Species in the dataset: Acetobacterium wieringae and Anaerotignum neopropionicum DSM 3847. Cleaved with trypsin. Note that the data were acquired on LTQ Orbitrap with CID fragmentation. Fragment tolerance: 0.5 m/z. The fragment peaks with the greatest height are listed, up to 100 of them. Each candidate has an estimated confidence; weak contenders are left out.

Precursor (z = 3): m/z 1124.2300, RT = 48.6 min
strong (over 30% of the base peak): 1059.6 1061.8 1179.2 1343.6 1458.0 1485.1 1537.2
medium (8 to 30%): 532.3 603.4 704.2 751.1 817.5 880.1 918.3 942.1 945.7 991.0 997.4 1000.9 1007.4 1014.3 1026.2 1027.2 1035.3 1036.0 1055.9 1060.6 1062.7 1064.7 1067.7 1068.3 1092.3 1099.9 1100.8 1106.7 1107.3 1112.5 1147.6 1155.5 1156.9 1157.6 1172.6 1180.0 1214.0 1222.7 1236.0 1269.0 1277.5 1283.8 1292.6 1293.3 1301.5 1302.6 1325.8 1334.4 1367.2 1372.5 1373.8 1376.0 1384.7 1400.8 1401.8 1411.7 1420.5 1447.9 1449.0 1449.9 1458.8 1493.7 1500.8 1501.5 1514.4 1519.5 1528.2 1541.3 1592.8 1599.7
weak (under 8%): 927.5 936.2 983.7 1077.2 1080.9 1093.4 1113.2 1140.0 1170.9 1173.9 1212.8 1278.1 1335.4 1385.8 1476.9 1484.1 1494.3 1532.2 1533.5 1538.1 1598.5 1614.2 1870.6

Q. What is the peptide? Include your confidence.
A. AVQSANDTNITQDRNEIQAEINQLTAEIDR 0.90

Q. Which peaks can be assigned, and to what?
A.
y4: 532.3
y5: 603.4
y6: 704.2
y7: 817.5
y9: 1059.6
y10: 1172.6
y11: 1301.5
y12: 1372.5
y13: 1500.8
y13²⁺: 751.1
y17²⁺: 1007.4
y18²⁺: 1064.7
y20²⁺: 1179.2
y21²⁺: 1236.0
y22²⁺: 1292.6
y23²⁺: 1343.6
y24²⁺: 1400.8
y25²⁺: 1458.0
y26²⁺: 1493.7
y27²⁺: 1537.2
y28³⁺: 1067.7
b10: 1014.3
b17²⁺: 936.2
b19²⁺: 1036.0
b20²⁺: 1099.9
b21²⁺: 1156.9
b22²⁺: 1214.0
b23²⁺: 1277.5
b25²⁺: 1384.7
b26²⁺: 1420.5
b27²⁺: 1485.1
b28²⁺: 1541.3
y10-NH3: 1155.5
y28-H2O³⁺: 1061.8
b10-NH3: 997.4
b18-H2O²⁺: 991.0
b21-H2O²⁺: 1147.6
b28-H2O²⁺: 1532.2
b24²⁺ or y23-H2O²⁺: 1334.4
y9 13C: 1060.6
y11 13C: 1302.6

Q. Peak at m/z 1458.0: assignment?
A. Peak m/z 1458.0 -> y25²⁺: the last 25 residues (NDTNITQDRNEIQAEINQLTAEIDR), charge 2+.

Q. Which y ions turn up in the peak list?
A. y4, y5, y6, y7, y9, y10, y11, y12, y13, y17, y18, y20, y21, y22, y23, y24, y25, y26, y27 and y28.